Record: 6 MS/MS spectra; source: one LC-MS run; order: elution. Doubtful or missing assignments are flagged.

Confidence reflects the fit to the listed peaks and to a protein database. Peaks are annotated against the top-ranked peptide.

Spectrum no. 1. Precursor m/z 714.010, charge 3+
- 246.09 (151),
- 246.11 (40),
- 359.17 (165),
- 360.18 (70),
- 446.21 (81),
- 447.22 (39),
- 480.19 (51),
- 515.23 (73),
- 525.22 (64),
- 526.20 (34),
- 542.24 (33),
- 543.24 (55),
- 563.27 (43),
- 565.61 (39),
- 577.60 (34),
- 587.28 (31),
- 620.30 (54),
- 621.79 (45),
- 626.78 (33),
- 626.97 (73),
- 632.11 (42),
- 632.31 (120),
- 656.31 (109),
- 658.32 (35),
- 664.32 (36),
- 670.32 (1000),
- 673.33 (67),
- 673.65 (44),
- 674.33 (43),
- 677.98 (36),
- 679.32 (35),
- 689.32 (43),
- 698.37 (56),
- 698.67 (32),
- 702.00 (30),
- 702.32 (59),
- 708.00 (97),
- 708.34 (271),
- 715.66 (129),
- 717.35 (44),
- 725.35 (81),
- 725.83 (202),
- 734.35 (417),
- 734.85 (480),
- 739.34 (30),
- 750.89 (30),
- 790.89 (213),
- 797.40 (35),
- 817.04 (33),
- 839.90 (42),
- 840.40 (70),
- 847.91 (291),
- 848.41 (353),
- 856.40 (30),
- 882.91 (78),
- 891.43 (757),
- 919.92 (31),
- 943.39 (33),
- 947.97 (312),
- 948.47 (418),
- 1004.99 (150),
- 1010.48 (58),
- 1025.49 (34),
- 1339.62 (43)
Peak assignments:
| m/z | ion |
|---|---|
| 797.40 | y6 |
| 621.79 | y11 2+ |
| 1339.62 | y12 |
| 670.32 | y12 2+ |
| 734.35 | y13 2+ |
| 790.89 | y14 2+ |
| 847.91 | y15 2+ |
| 891.43 | y16 2+ |
| 947.97 | y17 2+ |
| 1004.99 | y18 2+ |
| 246.09 | b2 |
| 359.17 | b3 |
| 446.21 | b4 |
| 673.33 | b6 |
| 725.35 | y13-H2O 2+ |
| 725.83 | y13-NH3 2+ |
| 882.91 | y16-NH3 2+ |
| 542.24 | b5-H2O |
| 656.31 | b6-NH3 |
| 708.00 | p-H2O 3+ |
| 708.34 | p-NH3 3+ |
| 543.24 | internal PAEGST |
| 734.85 | y13 2+ M+1 |
| 848.41 | y15 2+ M+1 |
| 948.47 | y17 2+ M+1 |
ID: MNLSNLQPAEGSTHN(deam)QNKR
Probability correct: 40%
Runners-up: MNLSNLQPAEGSTHNQN(deam)KR - 40%; MNLSNLQPAEGSTHNQ(deam)NKR - 15%
Positional isomers that this scan does not fully resolve.

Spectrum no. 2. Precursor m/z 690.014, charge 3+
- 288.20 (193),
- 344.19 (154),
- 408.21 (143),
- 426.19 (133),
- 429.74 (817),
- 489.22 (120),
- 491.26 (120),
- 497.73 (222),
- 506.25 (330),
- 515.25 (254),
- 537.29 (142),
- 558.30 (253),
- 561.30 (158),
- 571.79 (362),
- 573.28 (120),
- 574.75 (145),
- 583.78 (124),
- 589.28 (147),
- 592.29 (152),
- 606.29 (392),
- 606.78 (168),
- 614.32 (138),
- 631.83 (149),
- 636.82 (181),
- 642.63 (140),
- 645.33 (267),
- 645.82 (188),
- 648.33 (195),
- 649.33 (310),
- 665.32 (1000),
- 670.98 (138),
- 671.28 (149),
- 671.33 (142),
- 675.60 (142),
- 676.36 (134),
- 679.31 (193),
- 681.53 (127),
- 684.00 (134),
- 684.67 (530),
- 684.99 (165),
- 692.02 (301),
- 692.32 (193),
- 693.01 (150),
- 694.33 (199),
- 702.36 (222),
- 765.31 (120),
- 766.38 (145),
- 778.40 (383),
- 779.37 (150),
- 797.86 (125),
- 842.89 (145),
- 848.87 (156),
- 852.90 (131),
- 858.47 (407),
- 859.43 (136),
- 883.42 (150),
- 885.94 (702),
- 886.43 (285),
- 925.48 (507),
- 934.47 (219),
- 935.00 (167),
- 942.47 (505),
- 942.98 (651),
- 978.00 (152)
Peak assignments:
| m/z | ion |
|---|---|
| 665.32 | y5 |
| 778.40 | y6 |
| 925.48 | y7 |
| 934.47 | y15 2+ |
| 645.82 | b11 2+ |
| 702.36 | b12 2+ |
| 426.19 | b4-H2O |
| 636.82 | b11-H2O 2+ |
| 684.00 | p-H2O 3+ |
ID: LSQDKN(deam)QSQLFIETPYR
Probability correct: 10%
Runners-up: LSQDKNQSQLFIETPYR picked at isotope +1 - 10%; LSQDKNQSQ(deam)LFIETPYR - 5%

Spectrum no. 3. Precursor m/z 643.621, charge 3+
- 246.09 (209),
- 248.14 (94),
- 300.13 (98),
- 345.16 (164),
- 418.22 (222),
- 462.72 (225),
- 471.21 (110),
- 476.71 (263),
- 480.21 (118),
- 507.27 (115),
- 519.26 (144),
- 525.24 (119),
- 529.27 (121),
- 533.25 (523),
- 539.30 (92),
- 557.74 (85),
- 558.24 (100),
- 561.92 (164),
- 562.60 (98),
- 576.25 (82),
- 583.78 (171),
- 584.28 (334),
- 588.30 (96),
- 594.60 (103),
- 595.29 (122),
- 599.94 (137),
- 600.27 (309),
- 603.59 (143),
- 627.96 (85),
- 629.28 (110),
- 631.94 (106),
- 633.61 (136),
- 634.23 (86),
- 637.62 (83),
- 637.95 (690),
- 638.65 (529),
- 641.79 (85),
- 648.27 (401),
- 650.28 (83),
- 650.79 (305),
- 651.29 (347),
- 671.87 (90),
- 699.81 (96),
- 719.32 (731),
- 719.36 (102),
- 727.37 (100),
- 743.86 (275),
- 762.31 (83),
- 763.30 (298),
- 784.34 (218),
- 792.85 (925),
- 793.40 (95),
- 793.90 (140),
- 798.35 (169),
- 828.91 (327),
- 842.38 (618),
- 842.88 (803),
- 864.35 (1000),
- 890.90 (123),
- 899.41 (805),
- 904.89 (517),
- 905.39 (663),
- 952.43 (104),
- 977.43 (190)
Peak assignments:
| m/z | ion |
|---|---|
| 418.22 | y3 |
| 533.25 | y4 |
| 648.27 | y5 |
| 763.30 | y6 |
| 864.35 | y7 |
| 977.43 | y8 |
| 650.79 | y10 2+ |
| 719.32 | y11 2+ |
| 792.85 | y12 2+ |
| 842.38 | y13 2+ |
| 561.92 | y13 3+ |
| 899.41 | y14 2+ |
| 599.94 | y14 3+ |
| 246.09 | b2 |
| 345.16 | b3 |
| 629.28 | b5 |
| 952.43 | b7 |
| 476.71 | b7 2+ |
| 583.78 | b9 2+ |
| 480.21 | y8-H2O 2+ |
| 784.34 | y12-NH3 2+ |
| 890.90 | y14-NH3 2+ |
| 798.35 | b6-NH3 |
| 637.62 | p-H2O 3+ |
| 637.95 | p-NH3 3+ |
| 471.21 | internal FHW |
| 651.29 | y10 2+ M+1 |
| 842.88 | y13 2+ M+1 |
ID: MNVFHWHLTDDN(deam)GWR
Probability correct: 98%
Runners-up: none

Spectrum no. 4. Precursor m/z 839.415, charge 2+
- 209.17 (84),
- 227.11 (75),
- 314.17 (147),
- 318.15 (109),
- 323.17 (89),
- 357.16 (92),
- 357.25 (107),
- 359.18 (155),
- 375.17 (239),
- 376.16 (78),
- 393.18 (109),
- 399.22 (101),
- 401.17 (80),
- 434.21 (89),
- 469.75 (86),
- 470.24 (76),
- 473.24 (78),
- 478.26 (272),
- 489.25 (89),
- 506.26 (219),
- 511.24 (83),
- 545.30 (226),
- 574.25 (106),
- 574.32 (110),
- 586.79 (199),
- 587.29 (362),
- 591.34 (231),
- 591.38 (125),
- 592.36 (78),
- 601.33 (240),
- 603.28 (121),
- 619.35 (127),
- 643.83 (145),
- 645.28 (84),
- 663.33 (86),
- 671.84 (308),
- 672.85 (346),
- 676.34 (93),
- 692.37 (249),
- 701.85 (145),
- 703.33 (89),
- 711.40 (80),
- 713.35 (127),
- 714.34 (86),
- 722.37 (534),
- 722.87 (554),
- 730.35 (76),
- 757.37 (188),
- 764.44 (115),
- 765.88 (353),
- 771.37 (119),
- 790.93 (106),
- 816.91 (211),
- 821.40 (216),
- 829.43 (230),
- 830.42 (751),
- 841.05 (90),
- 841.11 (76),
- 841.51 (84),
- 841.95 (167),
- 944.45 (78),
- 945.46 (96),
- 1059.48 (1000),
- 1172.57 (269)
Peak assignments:
| m/z | ion |
|---|---|
| 545.30 | y5 |
| 692.37 | y6 |
| 829.43 | y7 |
| 944.45 | y8 |
| 1059.48 | y9 |
| 1172.57 | y10 |
| 586.79 | y10 2+ |
| 671.84 | y12 2+ |
| 722.37 | y13 2+ |
| 765.88 | y14 2+ |
| 393.18 | b4 |
| 506.26 | b5 |
| 619.35 | b6 |
| 663.33 | y12-NH3 2+ |
| 713.35 | y13-H2O 2+ |
| 757.37 | y14-NH3 2+ |
| 318.15 | b3-H2O |
| 375.17 | b4-H2O |
| 601.33 | b6-H2O |
| 478.26 | a5 |
| 830.42 | p-H2O 2+ |
| 314.17 | internal EIA |
| 399.22 | internal GLLN(deam) |
| 722.87 | y13 2+ M+1 |
ID: FSTGLLN(deam)DHFEIAGR
Probability correct: 50%
Runners-up: FSTGLLN(deam)DHFELAGR - 50%
Leucine and isoleucine cannot be told apart here.

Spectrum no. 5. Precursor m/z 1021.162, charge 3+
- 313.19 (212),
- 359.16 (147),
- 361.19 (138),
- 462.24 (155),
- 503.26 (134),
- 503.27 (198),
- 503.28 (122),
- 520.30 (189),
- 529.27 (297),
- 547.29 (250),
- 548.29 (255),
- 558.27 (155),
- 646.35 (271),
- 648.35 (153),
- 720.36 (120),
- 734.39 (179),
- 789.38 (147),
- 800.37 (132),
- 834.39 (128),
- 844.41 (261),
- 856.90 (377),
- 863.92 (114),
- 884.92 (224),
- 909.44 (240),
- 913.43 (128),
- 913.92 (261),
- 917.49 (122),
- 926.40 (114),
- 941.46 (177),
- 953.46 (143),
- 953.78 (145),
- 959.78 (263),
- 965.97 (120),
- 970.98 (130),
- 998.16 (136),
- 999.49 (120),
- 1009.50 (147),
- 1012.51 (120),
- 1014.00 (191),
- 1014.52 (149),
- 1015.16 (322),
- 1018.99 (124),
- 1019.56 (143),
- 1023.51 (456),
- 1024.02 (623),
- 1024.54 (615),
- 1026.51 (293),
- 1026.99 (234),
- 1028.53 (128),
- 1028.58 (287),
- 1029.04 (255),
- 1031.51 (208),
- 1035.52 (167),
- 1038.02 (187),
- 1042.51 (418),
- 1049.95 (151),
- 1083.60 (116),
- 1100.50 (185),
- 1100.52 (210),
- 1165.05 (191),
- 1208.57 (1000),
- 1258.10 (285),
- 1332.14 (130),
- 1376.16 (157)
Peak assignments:
| m/z | ion |
|---|---|
| 503.28 | y4 |
| 834.39 | y7 |
| 856.90 | y14 2+ |
| 913.43 | y15 2+ |
| 1026.99 | y17 2+ |
| 1100.52 | y18 2+ |
| 1165.05 | y19 2+ |
| 1208.57 | y20 2+ |
| 1258.10 | y21 2+ |
| 313.19 | b3 |
| 547.29 | b5 |
| 646.35 | b6 |
| 1009.50 | b9 |
| 529.27 | b5-H2O |
| 844.41 | b8-H2O |
| 1024.02 | b18-H2O 2+ |
| 1015.16 | p-H2O 3+ |
| 462.24 | internal QSFV |
| 913.92 | y15 2+ M+1 |
ID: ALQSFVSEFNLINYSTHIYN(deam)DTNIEK
Probability correct: 70%
Runners-up: ALQSFVSEFNLINYSTHIYNDTN(deam)IEK - 10%
Positional isomers that this scan does not fully resolve.

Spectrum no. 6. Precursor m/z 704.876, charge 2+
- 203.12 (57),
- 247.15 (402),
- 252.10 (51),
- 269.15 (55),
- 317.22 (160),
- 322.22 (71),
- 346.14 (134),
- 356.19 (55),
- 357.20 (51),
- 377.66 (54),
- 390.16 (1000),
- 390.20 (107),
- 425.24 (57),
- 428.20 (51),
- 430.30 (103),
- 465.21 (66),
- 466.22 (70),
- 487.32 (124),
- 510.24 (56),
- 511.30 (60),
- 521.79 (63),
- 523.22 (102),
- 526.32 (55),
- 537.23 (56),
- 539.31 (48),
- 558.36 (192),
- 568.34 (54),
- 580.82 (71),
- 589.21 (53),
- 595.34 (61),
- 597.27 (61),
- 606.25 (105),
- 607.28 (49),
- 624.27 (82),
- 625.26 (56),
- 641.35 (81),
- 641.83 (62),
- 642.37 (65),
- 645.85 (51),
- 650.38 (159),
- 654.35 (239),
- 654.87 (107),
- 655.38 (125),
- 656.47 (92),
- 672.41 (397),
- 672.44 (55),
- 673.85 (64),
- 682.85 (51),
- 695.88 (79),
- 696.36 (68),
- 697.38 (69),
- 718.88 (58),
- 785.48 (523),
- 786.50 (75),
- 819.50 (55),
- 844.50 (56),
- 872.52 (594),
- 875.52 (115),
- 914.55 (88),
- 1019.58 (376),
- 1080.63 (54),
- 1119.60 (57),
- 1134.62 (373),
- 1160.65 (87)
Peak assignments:
| m/z | ion |
|---|---|
| 317.22 | y3 |
| 430.30 | y4 |
| 487.32 | y5 |
| 558.36 | y6 |
| 672.41 | y7 |
| 785.48 | y8 |
| 872.52 | y9 |
| 1019.58 | y10 |
| 1134.62 | y11 |
| 641.35 | y12 2+ |
| 390.16 | b3 |
| 537.23 | b4 |
| 624.27 | b5 |
| 655.38 | y7-NH3 |
| 606.25 | b5-H2O |
| 247.15 | a2 |
| 695.88 | p-H2O 2+ |
| 696.36 | p-NH3 2+ |
| 356.19 | internal LNAG |
ID: (+26)-TFDFSLNAGLGLK
Probability correct: 80%
Runners-up: none

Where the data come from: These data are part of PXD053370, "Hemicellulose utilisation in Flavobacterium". Species sampled: Flavobacterium sp. F52. Conditions of this sample: strain: DSM2064 (UW101); material: whole cells; medium: minimal A medium with xyloglucan. Proteins were digested with trypsin. Spectra were acquired on Orbitrap Fusion.